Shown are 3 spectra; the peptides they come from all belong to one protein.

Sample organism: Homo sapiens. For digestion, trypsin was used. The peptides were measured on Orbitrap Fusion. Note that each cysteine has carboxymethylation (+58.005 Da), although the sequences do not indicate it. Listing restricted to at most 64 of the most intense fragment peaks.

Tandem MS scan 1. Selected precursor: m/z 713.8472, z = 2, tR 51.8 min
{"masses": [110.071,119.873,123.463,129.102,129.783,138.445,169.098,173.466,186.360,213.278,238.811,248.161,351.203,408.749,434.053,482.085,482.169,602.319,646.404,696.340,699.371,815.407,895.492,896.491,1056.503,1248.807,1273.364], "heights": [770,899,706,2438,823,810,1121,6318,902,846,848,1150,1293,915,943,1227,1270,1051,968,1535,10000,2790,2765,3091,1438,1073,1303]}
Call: APTTCPVPPEQTK
Estimated confidence: 0.99
Assignments: 248.161 y2 +TK, 602.319 y5 +PEQ, 699.371 y6 +P, 895.492 y8 +PV, 1056.503 y9 +C, 169.098 b2 +AP, 129.102 y1-H2O, 896.491 y8 iso1

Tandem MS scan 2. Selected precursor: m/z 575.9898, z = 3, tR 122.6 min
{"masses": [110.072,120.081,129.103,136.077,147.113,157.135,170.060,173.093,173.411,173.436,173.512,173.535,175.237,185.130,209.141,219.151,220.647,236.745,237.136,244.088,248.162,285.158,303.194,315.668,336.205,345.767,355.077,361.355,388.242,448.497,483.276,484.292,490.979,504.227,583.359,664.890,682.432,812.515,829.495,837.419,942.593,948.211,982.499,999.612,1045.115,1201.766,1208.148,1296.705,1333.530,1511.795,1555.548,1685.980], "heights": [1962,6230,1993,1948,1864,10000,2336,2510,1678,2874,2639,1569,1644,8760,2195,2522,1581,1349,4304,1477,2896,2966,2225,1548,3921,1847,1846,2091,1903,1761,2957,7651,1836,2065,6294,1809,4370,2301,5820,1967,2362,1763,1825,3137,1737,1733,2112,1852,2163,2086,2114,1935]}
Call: IALGNEEGLFVVHVTK
Estimated confidence: 0.99
Assignments: 147.113 y1 +K, 248.162 y2 +T, 484.292 y4 +HV, 583.359 y5 +V, 682.432 y6 +V, 829.495 y7 +F, 942.593 y8 +L, 999.612 y9 +G, 185.130 b2 +IA, 129.103 y1-H2O, 157.135 a2, 209.141 int. VH-CO, 237.136 int. VH, 285.158 int. LGN, 336.205 int. VVH, 483.276 int. FVVH, 110.072 H immonium, 120.081 F immonium

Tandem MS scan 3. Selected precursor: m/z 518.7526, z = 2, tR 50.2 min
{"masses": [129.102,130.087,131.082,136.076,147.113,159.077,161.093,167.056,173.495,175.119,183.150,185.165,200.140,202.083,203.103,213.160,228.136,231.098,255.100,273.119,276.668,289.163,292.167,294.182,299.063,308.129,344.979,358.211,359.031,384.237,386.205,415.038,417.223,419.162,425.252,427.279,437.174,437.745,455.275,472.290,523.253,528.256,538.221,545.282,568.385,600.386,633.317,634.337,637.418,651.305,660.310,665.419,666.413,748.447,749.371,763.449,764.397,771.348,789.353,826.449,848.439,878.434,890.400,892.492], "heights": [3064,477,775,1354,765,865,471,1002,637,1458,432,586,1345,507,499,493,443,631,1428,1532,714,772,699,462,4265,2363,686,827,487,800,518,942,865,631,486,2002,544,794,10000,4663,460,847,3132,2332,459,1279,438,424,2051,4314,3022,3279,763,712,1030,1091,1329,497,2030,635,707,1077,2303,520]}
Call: ASNIITECK
Estimated confidence: 0.99
Assignments: 147.113 y1 +K, 308.129 y2 +C, 437.174 y3 +E, 538.221 y4 +T, 651.305 y5 +I, 764.397 y6 +I, 878.434 y7 +N, 159.077 b2 +AS, 273.119 b3 +N, 386.205 b4 +I, 890.400 b8, 129.102 y1-H2O, 130.087 y1-NH3, 419.162 y3-H2O, 131.082 a2, 358.211 a4
Another precursor seems to contribute: RGLGAPLTEDQQNR/3 at m/z 518.94, with 175.119 y1, 289.163 y2, 384.237 b4, 417.223 y3, 455.275 b5, 545.282 y4, 660.310 y5, 789.353 y6

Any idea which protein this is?
Serine/threonine-protein kinase MRCK alpha (CDC42BPA, Q5VT25).